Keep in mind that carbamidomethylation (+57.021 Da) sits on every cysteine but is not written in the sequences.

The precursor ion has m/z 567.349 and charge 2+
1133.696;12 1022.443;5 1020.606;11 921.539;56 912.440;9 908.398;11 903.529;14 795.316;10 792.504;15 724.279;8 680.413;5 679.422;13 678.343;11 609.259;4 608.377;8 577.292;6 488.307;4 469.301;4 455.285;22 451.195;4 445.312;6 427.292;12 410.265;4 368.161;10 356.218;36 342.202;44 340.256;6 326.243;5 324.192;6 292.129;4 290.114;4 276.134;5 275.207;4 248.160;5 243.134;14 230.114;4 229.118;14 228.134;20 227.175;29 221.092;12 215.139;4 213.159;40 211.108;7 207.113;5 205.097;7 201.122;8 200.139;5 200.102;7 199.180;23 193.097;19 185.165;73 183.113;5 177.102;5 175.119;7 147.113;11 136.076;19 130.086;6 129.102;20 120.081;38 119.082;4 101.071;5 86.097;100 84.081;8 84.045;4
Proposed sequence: LVEIAYGLKK
Posterior probability: 99%
Monoisotopic mass: 1132.6856 Da
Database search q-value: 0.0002
Protein: Elongation factor 1-delta (NEMVEDRAFT_v1g219557, A7SYL3)
Location: 216-225
Peaks accounted for:
84.045 → Imm-E-H2O
84.081 → Imm-K-NH3
86.097 → Imm-L/I
129.102 → y1-H2O
130.086 → y1-NH3
136.076 → Imm-Y
147.113 → y1
185.165 → a2
193.097 → int(YG-CO)
201.122 → int(VE-CO)
211.108 → int(VE-H2O)
213.159 → b2
215.139 → int(EI-CO)
221.092 → int(YG)
229.118 → int(VE)
243.134 → int(EI)
275.207 → y2
292.129 → int(AYG)
324.192 → b3-H2O
342.202 → b3
427.292 → a4
445.312 → y4
455.285 → b4
608.377 → y5
792.504 → y7
903.529 → y8-H2O
921.539 → y8
1020.606 → y9
1133.696 → prec

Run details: This sample is of Nematostella vectensis origin. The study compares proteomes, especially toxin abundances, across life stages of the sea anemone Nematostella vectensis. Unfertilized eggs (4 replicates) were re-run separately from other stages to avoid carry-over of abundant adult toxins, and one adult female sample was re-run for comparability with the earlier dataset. Protease: trypsin. Instrument = Q Exactive. Peaks come from MaxQuant's processed lists, in which most multiply charged fragments are given as 1+.